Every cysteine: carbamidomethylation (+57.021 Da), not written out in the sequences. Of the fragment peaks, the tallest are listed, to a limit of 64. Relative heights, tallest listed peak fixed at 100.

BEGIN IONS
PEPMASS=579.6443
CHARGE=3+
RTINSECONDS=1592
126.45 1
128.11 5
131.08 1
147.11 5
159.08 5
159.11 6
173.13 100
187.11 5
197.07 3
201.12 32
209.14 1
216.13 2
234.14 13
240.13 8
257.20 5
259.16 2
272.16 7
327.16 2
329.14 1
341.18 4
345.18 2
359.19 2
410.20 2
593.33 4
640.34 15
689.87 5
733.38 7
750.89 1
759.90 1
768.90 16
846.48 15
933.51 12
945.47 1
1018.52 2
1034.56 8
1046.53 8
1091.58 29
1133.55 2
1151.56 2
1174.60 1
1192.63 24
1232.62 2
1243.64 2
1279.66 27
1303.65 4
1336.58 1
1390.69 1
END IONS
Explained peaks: 147.11 = y_1, 234.14 = y_2, 593.33 = y_5, 846.48 = y_7, 933.51 = y_8, 1034.56 = y_9, 1091.58 = y_10, 1192.63 = y_11, 1279.66 = y_12, 640.34 = y_12²⁺, 689.87 = y_13²⁺, 733.38 = y_14²⁺, 768.90 = y_15²⁺, 201.12 = b_2, 272.16 = b_3, 359.19 = b_4, 216.13 = y_2-H2O, 759.90 = y_15-H2O²⁺, 341.18 = b_4-H2O, 173.13 = a_2, 131.08 = int AS-CO, 159.08 = int AS, 159.11 = int SV-CO, 187.11 = int SV, 345.18 = int ASVS
Suggested sequence: SIASVSTGTSPRPYVSK
Certainty: 99%
Other possibilities: n/a
Mods: none
Theoretical neutral mass: 1735.9105 Da
Precursor error: +0.3 ppm
Matched intensity: 86%
Bond coverage: 12 of 16
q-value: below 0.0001
From protein: non-specific serine/threonine protein kinase (SMACR_03134, A0A8S9A0L4)
Taxon: Sordaria macrospora
Order taken from the database: S1-I2, P11-R12, P13-V15

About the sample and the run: Sampled organism(s): Sordaria macrospora. Recorded for this sample: strain: R19027 (wild type); genotype: wild type; genome: PRJNA391581; material: mycelium; time: 7 days; medium: BMM liquid medium; method: trypsin digestion, pH 8. Enzyme used for proteolysis: trypsin.